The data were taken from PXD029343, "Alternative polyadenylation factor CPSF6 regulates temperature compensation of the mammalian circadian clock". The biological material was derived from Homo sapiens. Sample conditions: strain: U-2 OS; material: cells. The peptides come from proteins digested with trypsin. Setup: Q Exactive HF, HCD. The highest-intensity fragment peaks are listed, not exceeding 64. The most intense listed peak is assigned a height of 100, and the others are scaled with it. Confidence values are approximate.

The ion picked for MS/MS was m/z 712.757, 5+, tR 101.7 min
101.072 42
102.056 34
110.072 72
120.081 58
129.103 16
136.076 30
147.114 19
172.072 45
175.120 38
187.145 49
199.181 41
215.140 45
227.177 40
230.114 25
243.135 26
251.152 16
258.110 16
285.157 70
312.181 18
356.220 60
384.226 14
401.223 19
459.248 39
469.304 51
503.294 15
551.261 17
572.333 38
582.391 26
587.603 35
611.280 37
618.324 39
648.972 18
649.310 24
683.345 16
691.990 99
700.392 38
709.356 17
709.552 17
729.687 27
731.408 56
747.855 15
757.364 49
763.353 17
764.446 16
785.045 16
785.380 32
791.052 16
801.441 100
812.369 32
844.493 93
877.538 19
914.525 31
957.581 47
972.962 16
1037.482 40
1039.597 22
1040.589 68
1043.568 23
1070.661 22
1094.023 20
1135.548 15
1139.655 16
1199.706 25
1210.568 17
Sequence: HLNRPTLDDSSEEEHAIEITTQEITQLFHR (99%)
Formula: C152H239N45O54; Calculated mass: 3558.7339 Da; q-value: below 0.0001
Fragment assignments: y6 (801.44), b18+++ (691.99), imm(H) (110.07), int. IEI (356.22), imm(F) (120.08), int. TL-CO (187.15), int. TL (215.14), imm(Q) (101.07), b18++ (1037.48), y3 (459.25), y5 (700.39), y1 (175.12), y4 (572.33), b16+++ (611.28), b15+++ (587.60), imm(E) (102.06), b14++ (812.37), y7 (914.53), b19+++ (729.69), int. IE (243.14), int. TQ (230.11), b17+++ isotope (649.31), y8 (1043.57), b19++ (1094.02), y6++ (401.22), b17+++ (648.97), y2 (312.18), precursor-NH3^5 isotope (709.55), precursor-NH3^5 (709.36), int. QE (258.11), b2 (251.15), b17++ (972.96), b20-H2O++ (1135.55), b13++ (747.86)